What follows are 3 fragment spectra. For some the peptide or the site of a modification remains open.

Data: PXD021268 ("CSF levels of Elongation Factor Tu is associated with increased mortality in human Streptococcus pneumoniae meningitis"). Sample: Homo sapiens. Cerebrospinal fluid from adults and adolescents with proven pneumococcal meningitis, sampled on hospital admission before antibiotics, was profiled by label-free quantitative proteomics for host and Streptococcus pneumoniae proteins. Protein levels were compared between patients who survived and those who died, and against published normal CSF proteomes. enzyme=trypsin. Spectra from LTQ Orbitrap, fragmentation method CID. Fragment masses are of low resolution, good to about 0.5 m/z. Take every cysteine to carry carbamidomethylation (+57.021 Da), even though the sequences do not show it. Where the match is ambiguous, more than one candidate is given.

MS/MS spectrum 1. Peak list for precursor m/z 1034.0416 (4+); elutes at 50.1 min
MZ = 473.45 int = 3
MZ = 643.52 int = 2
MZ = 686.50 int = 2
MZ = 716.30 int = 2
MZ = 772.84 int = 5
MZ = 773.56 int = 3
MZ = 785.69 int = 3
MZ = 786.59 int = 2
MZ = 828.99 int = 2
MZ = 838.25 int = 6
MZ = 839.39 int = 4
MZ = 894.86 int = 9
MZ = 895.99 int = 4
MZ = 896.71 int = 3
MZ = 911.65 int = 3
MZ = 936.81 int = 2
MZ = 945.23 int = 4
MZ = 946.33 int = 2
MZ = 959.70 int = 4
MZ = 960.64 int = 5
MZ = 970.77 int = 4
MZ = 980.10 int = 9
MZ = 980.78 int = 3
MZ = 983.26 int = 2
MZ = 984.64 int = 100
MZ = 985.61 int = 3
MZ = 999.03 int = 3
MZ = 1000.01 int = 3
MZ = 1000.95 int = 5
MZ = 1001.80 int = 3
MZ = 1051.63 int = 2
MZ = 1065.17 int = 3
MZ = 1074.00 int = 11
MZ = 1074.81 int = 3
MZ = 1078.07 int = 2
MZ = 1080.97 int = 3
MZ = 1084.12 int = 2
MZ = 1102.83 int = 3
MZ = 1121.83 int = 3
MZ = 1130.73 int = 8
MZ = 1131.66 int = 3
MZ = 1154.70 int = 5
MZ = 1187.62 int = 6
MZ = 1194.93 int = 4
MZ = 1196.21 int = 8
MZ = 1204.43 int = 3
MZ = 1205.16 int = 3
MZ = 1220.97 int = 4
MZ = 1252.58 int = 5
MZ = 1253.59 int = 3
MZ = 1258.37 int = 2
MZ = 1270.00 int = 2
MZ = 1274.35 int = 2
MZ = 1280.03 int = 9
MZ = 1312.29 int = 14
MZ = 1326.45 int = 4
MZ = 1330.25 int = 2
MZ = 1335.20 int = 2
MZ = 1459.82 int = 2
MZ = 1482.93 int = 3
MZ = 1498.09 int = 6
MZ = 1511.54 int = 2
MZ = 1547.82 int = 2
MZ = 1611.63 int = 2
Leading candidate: ELHINLIPNKQDQTLTIVDTGIGM[Oxidation]TKADLINNLGTIAK at M+1
Reliability: low, 40%
Annotated peaks:
ion	m/z
y17(2+)	894.86

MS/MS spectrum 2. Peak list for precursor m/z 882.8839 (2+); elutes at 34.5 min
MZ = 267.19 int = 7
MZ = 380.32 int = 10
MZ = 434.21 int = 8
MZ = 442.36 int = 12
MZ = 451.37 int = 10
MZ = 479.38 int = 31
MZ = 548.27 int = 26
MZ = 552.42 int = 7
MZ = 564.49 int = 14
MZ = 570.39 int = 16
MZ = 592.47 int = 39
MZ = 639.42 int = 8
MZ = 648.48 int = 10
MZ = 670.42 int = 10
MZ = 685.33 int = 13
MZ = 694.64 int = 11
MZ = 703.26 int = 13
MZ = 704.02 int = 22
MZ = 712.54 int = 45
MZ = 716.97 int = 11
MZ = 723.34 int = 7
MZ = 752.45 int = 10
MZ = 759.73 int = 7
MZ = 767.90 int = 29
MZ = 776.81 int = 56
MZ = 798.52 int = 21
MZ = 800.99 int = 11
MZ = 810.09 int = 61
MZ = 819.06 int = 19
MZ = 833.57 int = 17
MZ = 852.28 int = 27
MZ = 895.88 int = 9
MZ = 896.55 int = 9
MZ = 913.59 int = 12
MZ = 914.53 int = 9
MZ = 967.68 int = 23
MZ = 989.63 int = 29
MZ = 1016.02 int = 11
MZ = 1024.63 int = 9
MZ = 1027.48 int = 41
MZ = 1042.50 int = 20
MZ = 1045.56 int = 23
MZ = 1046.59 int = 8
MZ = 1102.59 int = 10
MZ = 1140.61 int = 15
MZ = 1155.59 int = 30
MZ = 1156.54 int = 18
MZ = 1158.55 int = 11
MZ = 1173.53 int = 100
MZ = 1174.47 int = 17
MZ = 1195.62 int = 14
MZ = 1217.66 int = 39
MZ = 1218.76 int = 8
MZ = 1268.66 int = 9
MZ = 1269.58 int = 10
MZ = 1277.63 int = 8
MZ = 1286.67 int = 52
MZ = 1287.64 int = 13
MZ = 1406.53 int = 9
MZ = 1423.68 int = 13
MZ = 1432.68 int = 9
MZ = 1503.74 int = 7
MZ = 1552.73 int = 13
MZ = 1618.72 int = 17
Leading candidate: no peptide assigned

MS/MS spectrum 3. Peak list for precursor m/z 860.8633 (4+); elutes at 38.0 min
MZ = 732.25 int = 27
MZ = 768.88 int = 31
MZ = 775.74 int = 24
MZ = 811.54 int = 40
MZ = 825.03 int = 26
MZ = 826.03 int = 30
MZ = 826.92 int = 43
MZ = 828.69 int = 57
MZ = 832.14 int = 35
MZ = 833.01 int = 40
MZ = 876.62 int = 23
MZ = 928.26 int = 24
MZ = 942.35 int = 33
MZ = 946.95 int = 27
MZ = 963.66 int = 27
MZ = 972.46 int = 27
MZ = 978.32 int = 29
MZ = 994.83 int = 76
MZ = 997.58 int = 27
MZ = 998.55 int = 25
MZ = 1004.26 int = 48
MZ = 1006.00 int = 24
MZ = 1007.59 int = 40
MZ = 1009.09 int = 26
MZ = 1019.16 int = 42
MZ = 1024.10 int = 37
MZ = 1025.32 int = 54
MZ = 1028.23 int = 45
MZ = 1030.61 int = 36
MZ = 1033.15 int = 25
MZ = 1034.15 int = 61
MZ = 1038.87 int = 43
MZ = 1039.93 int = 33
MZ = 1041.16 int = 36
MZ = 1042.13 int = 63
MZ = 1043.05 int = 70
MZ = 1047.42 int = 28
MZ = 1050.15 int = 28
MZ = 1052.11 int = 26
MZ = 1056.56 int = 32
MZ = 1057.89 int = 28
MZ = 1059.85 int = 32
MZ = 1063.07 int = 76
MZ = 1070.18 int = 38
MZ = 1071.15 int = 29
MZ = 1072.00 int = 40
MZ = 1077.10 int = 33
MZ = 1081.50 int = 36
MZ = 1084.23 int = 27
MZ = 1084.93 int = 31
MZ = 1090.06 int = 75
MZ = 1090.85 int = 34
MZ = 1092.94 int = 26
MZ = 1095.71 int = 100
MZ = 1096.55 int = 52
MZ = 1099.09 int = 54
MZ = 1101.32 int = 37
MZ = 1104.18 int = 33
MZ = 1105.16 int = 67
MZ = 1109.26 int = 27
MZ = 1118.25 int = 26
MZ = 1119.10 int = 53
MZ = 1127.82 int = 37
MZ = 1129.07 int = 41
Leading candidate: not identified